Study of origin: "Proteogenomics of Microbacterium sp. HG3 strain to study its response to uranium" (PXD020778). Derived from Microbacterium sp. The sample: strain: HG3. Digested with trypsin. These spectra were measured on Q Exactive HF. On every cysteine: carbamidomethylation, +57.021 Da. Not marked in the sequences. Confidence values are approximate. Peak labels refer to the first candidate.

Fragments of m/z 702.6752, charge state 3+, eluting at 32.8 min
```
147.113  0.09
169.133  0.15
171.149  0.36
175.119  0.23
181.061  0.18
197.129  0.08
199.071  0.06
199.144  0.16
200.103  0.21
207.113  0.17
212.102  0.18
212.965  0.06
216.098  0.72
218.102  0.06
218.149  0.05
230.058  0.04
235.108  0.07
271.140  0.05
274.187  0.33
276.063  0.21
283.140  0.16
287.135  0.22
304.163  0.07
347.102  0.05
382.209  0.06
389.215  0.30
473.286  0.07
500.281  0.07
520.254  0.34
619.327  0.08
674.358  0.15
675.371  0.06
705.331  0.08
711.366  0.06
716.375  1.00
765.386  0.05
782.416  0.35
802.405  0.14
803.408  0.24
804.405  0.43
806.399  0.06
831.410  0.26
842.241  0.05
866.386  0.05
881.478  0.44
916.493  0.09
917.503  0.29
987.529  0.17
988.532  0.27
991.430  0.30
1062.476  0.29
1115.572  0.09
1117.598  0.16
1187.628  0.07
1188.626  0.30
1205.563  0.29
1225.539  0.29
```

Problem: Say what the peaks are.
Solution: y1 147.113; y2 218.149; int(PNA) 283.140; int(ACD) 347.102; int(PNAV) 382.209; y4 389.215; b5 500.281; y5 520.254; y6 619.327; b7 711.366; y7 716.375; b8-NH3 765.386; b8 782.416; y8 831.410; b9 881.478; y9 991.430; y10 1062.476; b11 1115.572; y11 1225.539

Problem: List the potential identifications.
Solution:
  VKASNPNAVYACDPVMGNAK: 99%

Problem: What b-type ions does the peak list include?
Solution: b5, b7, b8, b9 and b11.

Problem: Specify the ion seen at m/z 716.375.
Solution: The ion at m/z 716.375 is y7, corresponding to the last 7 residues (PVMGNAK), charge 1+.

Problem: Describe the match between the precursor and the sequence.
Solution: +0.2 ppm, based on a calculated m/z of 702.6751.